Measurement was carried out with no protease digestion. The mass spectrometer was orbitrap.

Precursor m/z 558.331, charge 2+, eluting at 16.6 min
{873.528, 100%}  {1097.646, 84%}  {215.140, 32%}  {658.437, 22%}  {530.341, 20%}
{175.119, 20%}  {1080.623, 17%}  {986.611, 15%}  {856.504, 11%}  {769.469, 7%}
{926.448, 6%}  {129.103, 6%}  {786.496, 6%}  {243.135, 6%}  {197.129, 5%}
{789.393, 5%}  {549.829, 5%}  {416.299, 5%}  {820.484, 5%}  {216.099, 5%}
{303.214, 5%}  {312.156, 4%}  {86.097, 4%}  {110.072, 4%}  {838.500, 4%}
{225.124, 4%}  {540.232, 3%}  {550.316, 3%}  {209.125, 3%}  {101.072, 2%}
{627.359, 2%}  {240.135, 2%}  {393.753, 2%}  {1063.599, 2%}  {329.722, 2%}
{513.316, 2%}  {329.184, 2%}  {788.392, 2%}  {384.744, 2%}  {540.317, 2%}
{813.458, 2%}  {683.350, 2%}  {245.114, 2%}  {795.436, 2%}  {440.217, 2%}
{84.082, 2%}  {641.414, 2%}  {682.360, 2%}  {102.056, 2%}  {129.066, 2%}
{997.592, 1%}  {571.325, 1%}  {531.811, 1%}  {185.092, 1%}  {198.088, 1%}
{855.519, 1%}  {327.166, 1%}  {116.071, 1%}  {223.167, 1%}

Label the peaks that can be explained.
175.119 -> y1, 303.214 -> y2, 416.299 -> y3, 530.341 -> y4, 658.437 -> y5, 329.722 -> y5++, 786.496 -> y6, 393.753 -> y6++, 873.528 -> y7, 986.611 -> y8, 243.135 -> b2, 513.316 -> y4-NH3, 641.414 -> y5-NH3, 769.469 -> y6-NH3, 855.519 -> y7-H2O, 856.504 -> y7-NH3, 225.124 -> b2-H2O, 312.156 -> b3-H2O, 440.217 -> b4-H2O, 795.436 -> b7-H2O, 102.056 -> a1, 215.140 -> a2, 198.088 -> int. SQ-H2O, 216.099 -> int. SQ, 329.184 -> int. ISQ, 84.082 -> immonium K-NH3, 86.097 -> immonium L/I, 101.072 -> immonium Q

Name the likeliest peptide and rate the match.
EISQKNIKR (confidence 99%)

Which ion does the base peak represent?
Assignment for m/z 873.528: y7, i.e. the last 7 residues (SQKNIKR), charge 1+.

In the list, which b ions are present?
b2.